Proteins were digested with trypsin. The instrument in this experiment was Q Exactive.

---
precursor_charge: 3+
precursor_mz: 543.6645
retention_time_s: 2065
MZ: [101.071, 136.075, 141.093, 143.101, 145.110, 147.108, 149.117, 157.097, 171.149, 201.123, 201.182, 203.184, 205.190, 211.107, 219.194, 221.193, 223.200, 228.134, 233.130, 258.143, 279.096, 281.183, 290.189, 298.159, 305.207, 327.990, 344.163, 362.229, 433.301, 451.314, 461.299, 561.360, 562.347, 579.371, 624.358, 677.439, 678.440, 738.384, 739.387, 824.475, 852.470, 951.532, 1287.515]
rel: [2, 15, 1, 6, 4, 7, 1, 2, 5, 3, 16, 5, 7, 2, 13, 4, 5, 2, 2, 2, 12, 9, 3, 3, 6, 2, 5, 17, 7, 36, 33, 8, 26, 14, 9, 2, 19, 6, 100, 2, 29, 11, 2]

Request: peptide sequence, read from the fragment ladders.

The neutral mass calculated from the precursor m/z 543.6645 and charge 3+ is 1627.972 Da.

For the y series, read from the C-terminus and start from water plus a proton (19.018):
y1 451.314: +432.296 = K(+304.21)
y2 579.371: +128.057 = Q
y3 678.440: +99.069 = V
From the last y ion up to MH+: 950.54 = residues left unassigned

From a start of one proton (1.007), the b ions read from the N-terminal end:
b1 362.229: +361.222 = G with the terminal +304.21
b2 461.299: +99.070 = V
b3 624.358: +163.059 = Y
b4 739.387: +115.029 = D
b5 852.470: +113.083 = L/I
b6 951.532: +99.062 = V
MH+ minus water minus the last b ion: 659.44 = residues left unassigned

The matched sequence, (+304.21)-GVYDIVVQK(+304.21), has a theoretical mass of 1627.976 Da. The masses do not tell L from I, so that choice is not read from the ladders.

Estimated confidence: 0.99
Peak labels: 451.31 y1; 579.37 y2; 290.19 y2++; 678.44 y3; 362.23 b1; 461.30 b2; 624.36 b3; 739.39 b4; 852.47 b5; 951.53 b6; 561.36 y2-H2O; 562.35 y2-NH3; 433.30 a2; 824.48 a5; 228.13 int(VQ); 279.10 int(YD); 101.07 Q immonium; 136.08 Y immonium